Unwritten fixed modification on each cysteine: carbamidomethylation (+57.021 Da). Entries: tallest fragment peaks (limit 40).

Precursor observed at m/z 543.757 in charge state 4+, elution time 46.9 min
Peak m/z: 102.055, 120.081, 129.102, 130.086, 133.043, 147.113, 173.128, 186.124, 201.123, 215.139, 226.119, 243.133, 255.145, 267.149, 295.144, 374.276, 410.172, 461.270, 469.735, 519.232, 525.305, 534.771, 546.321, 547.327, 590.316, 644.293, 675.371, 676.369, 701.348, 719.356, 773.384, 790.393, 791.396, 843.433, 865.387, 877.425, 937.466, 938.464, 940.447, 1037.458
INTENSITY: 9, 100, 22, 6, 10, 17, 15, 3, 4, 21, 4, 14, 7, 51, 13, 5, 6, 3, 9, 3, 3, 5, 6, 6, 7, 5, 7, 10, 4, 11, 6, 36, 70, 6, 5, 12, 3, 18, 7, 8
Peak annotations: 120.08 = imm. F, 790.39 = y_7+, 129.10 = y_1-H2O+, 215.14 = a_2+, 147.11 = y_1+, 173.13 = int SI-CO, 243.13 = b_2+, 877.43 = y_8+, 719.36 = y_6+, 133.04 = imm. C(cam), 102.06 = imm. E, 1037.46 = y_9+, 590.32 = y_5+, 130.09 = y_1-NH3+, 865.39 = y_15++, 201.12 = int SI, 701.35 = y_6-H2O+, 186.12 = int GK, 461.27 = y_4+, 519.23 = y_9++
First choice: IESINKFDSTCSAEEEGKK
Reliability: 99%
PTMs: only the fixed ones
Chemical formula: C90H146N24O36S
Monoisotopic mass: 2171.0052 Da
Matched intensity: 56%
Bonds covered: 9 of 18
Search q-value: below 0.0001
Precursor neutral mass: 2170.999 Da
Likely co-fragmented peptide: FFDEGDKVK, charge 2, m/z 542.77; its peaks: 295.14 = b_2+, 374.28 = y_3+, 410.17 = b_3+, 546.32 = y_5+, 675.37 = y_6+, 937.47 = y_8+

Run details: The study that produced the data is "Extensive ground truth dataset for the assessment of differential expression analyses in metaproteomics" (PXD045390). Proteolytic enzyme: trypsin. Instrument: Orbitrap Exploris 480; fragmentation: HCD.